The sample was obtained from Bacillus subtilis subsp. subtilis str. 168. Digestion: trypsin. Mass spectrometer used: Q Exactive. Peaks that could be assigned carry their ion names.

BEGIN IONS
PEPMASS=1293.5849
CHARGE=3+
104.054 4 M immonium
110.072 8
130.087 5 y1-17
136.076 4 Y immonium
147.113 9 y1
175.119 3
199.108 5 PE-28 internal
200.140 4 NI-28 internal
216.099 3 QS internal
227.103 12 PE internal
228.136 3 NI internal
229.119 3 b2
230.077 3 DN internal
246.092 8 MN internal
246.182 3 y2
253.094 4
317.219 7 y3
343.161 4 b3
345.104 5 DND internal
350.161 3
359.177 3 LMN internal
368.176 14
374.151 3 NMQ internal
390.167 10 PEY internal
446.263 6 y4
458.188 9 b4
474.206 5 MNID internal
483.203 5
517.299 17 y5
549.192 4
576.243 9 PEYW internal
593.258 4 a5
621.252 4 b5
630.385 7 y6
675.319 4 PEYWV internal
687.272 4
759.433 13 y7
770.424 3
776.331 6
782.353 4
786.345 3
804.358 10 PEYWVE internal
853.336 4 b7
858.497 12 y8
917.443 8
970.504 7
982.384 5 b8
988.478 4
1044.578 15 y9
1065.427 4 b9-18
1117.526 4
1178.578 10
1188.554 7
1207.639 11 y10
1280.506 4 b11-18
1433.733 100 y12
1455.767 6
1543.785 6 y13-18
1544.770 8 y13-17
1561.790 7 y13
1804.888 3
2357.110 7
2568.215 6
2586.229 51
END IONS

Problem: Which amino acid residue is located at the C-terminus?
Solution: Lysine (K).

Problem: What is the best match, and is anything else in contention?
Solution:
1) LDNDYTMETQSLMNIDSTNMQPEYWVEIAEAVK (almost certain)